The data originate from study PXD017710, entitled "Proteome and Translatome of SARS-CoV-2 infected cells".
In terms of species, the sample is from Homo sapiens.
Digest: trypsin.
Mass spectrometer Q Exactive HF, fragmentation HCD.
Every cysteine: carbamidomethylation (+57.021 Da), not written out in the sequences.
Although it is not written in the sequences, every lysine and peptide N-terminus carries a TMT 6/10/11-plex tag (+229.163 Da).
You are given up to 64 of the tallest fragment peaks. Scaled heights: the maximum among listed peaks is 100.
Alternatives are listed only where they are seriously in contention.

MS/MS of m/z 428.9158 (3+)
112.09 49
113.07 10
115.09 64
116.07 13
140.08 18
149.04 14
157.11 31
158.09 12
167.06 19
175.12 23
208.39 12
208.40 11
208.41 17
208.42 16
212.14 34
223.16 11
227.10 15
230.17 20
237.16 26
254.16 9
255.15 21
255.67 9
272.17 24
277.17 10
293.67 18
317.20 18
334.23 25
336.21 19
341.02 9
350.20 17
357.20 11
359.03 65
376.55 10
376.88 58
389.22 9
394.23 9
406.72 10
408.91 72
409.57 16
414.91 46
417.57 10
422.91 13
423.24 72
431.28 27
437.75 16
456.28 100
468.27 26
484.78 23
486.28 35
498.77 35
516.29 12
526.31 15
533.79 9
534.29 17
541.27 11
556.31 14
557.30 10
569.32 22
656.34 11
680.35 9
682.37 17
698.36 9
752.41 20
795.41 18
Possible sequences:
- SRPETGRPR, moderate, 65%
- something else, very low, 35%
Fragment ions: 112.09 = immonium R-17, 157.11 = y1-18, 158.09 = y1-17, 175.12 = y1, 230.17 = tag ion, 237.16 = b2^2, 254.16 = y2-18, 255.15 = y2-17, 272.17 = y2, 277.17 = b3-17^2, 293.67 = y5^2, 317.20 = b1, 350.20 = b4^2, 406.72 = y7^2, 422.91 = parent-18^3, 423.24 = parent-17^3, 456.28 = b2-17, 468.27 = y4-17, 484.78 = y8^2, 498.77 = b7-17^2, 541.27 = internal PETGR, 569.32 = y5-17, 682.37 = b4-17, 698.36 = y6-17, 795.41 = y7-17